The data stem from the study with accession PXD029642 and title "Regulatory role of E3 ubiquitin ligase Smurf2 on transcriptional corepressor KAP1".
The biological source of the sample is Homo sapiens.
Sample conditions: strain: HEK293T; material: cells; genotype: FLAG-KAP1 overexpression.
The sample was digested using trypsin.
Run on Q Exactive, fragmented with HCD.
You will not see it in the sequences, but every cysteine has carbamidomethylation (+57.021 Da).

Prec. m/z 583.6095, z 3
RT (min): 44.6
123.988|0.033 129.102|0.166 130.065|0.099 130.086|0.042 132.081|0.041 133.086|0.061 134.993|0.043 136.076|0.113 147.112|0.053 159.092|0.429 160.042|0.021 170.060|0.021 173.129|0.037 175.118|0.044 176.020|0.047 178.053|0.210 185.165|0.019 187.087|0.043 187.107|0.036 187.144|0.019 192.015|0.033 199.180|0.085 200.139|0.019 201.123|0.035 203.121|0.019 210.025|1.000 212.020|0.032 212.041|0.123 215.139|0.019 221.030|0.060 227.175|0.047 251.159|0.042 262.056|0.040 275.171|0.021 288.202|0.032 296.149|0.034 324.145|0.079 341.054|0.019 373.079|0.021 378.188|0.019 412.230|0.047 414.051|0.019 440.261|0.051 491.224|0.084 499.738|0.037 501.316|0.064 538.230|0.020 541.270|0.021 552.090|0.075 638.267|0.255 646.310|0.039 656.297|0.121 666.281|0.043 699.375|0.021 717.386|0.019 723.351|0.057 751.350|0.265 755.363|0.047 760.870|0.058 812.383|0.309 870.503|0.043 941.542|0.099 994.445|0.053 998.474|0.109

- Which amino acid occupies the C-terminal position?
  Lysine (K).

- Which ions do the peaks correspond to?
  147.11: y(1)
275.17: y(2)
412.23: y(3)
541.27: y(4)
656.30: y(5)
755.36: y(6)
378.19: y(6)^2
812.38: y(7)
998.47: y(8)
499.74: y(8)^2
324.15: b(2)
638.27: b(5)
751.35: b(6)
994.45: b(8)
129.10: y(1)-H2O
130.09: y(1)-NH3
296.15: a(2)
723.35: a(6)
159.09: immonium W

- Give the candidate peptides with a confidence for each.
  HWQGEIWGVDEHQK, 99%

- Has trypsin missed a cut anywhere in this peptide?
  The peptide contains none.

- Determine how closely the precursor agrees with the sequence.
  The expected m/z is 583.6095, making the error 0.0 ppm.

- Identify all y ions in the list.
  y1, y2, y3, y4, y5, y6, y7 and y8.